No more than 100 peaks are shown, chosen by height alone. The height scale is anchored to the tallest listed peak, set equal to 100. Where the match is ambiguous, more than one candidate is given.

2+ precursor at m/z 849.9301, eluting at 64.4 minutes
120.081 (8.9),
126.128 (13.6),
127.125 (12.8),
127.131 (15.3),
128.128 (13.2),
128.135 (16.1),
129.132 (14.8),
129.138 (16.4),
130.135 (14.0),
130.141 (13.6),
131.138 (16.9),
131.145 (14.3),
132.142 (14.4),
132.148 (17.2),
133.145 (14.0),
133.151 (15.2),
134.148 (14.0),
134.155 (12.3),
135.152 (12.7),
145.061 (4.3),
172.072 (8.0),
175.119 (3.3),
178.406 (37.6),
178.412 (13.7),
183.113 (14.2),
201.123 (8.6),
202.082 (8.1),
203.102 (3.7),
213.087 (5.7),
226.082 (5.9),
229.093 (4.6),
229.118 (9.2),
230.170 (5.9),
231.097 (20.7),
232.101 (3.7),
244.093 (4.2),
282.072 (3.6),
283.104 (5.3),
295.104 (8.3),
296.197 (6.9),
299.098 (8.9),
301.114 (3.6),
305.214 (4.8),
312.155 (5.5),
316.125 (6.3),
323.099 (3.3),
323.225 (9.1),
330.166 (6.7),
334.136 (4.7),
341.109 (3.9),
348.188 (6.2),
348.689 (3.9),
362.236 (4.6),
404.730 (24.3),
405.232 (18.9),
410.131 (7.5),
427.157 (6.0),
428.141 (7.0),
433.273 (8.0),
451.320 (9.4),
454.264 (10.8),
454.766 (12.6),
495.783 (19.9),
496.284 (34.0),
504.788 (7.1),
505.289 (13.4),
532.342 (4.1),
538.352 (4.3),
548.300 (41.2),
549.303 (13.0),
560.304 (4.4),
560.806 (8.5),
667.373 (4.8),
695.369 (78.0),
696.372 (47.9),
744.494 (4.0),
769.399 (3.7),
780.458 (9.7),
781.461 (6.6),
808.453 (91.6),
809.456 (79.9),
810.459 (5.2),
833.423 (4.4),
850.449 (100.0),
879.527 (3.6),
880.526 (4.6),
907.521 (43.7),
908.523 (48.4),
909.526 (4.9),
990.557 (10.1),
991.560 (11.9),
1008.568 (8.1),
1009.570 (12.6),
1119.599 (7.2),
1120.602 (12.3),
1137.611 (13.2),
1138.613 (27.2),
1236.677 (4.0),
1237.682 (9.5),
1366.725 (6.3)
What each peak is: 334.14 y4, 362.24 b1 +[TMTpro]-G, 433.27 b2 +A, 548.30 b3 +D, 695.37 b4 +F, 808.45 b5 +L, 907.52 b6 +V, 1008.57 b7 +T, 1137.61 b8 +E, 1236.68 b9 +V, 145.06 y2-H2O, 202.08 y3-H2O, 316.13 y4-H2O, 990.56 b7-H2O, 1119.60 b8-H2O, 667.37 a4, 780.46 a5, 879.53 a6, 229.09 internal NGG, 283.10 internal ENG-H2O, 301.11 internal ENG, 312.16 internal VTE-H2O, 330.17 internal VTE, 120.08 imm. F, 305.21 cleaved tag, 126.13 tag reporter, 127.13 tag reporter, 127.13 tag reporter, 128.13 tag reporter, 128.14 tag reporter, 129.13 tag reporter, 129.14 tag reporter, 130.14 tag reporter, 130.14 tag reporter, 131.14 tag reporter, 131.15 tag reporter, 132.14 tag reporter, 132.15 tag reporter, 133.15 tag reporter, 133.15 tag reporter, 134.15 tag reporter, 134.16 tag reporter, 135.15 tag reporter, 549.30 b3 13C, 696.37 b4 13C, 781.46 a5 13C, 809.46 b5 13C, 810.46 b5 13C2, 908.52 b6 13C, 909.53 b6 13C2, 991.56 b7-H2O 13C
Best hit: [TMTpro]-GADFLVTEVENGGS
Est. probability: 99%
Elemental formula: C67[13C]7H116N16[15N]2O27 | Calculated mass: 1697.8433 Da | Mass error: +1.4 ppm | Explained intensity: 60% | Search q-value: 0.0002 | Species: Homo sapiens | Precursor neutral mass: 1697.846 Da | Termini: one end was not made by the enzyme

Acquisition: Derived from Homo sapiens. The sample: strain: HCT116; material: cell lysate; extract: soluble fraction after 48-58 °C heat gradient; multiplexed treatments: water control, O-acetyl-ADP-ribose, ADP-ribose, nicotinamide, NAD, AMP (1 mM each). Digested with trypsin. MS2 spectra: HCD, acquired on Orbitrap Fusion Lumos.